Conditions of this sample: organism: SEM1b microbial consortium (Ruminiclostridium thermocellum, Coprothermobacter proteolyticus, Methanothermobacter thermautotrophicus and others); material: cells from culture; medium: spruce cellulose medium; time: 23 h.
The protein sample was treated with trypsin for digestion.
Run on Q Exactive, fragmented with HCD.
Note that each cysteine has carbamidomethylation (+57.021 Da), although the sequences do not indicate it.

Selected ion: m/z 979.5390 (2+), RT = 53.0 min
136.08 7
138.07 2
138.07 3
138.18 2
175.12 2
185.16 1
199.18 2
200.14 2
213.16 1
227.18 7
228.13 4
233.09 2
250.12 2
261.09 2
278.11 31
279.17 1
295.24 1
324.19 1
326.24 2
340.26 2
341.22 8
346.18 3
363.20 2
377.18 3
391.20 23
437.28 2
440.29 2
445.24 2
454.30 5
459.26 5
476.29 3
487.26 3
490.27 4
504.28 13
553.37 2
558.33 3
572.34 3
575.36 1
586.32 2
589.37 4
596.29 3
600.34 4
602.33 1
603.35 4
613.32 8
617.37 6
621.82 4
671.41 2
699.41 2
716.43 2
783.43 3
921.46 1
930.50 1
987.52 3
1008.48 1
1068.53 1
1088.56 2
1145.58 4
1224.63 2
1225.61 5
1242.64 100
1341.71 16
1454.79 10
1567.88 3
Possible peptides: {"YNILLVPGTGFGLPGHFR": 0.99}
Intensity explained: 84%
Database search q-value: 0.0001
Protein match: Aminotransferase (Cthe_0580, A3DCY7)
Protein positions: 352-369
Taxon: Acetivibrio thermocellus
Residues the ladder does not order: Y1-N2, G12-L13, P14-F17
Peak annotations: 136.08 imm(Y), 175.12 y1, 185.16 int. LV-CO, 199.18 int. IL-CO, 200.14 int. NI-CO, 213.16 int. LV, 227.18 int. IL, 228.13 int. NI, 250.12 a2, 261.09 b2-NH3, 278.11 b2, 326.24 int. LLV, 340.26 int. ILL, 341.22 int. NIL, 363.20 a3, 391.20 b3, 454.30 int. NILL, 476.29 a4, 487.26 b4-NH3, 504.28 b4, 589.37 a5, 596.29 y5-NH3, 600.34 b5-NH3, 613.32 y5, 617.37 b5, 621.82 y12^2+, 699.41 b6-NH3, 716.43 b6, 783.43 y7, 930.50 y8, 987.52 y9, 1088.56 y10, 1145.58 y11, 1224.63 y12-H2O, 1225.61 y12-NH3, 1242.64 y12, 1341.71 y13, 1454.79 y14, 1567.88 y15